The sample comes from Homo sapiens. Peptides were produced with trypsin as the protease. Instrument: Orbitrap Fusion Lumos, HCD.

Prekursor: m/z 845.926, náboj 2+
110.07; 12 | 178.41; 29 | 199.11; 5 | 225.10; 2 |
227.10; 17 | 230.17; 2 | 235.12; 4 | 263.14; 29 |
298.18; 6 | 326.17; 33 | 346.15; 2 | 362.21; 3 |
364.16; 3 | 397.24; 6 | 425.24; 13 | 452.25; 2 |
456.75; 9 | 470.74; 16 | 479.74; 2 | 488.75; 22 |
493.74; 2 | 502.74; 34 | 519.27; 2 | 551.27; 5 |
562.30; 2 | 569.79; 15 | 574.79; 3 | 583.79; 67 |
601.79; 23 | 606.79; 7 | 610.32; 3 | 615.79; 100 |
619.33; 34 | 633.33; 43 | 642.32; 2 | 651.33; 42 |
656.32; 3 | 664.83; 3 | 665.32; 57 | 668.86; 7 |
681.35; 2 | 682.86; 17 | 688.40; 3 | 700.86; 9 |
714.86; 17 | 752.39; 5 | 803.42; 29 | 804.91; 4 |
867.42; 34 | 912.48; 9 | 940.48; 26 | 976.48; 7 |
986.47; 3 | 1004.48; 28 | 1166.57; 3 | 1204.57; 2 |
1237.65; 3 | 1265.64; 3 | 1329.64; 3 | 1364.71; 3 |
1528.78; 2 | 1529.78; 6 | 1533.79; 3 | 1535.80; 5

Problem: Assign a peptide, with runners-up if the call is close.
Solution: [+304.2071]-M[+15.9949]QTADHPEVVPF (99%)

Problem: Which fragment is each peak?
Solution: 110.07 imm(H), 263.14 y2, 326.17 int(PEV), 346.15 int(HPE-H2O), 362.21 y3, 364.16 int(HPE), 425.24 int(PEVV), 452.25 b1, 493.74 b6-H2O++, 502.74 b6++, 551.27 b7++, 562.30 b2-H2O, 606.79 b8-H2O++, 615.79 b8++, 656.32 b9-H2O++, 665.32 b9++, 681.35 b3, 688.40 b4-CH4SO, 714.86 b10++, 752.39 b4, 803.42 b5-CH4SO, 867.42 b5, 940.48 b6-CH4SO, 976.48 a6, 986.47 b6-H2O, 1004.48 b6, 1166.57 b8-CH4SO, 1265.64 b9-CH4SO, 1329.64 b9, 1364.71 b10-CH4SO

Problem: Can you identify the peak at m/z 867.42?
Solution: m/z: 867.42 | Ion: b5 | Description: the first 5 residues (MQTAD), charge 1+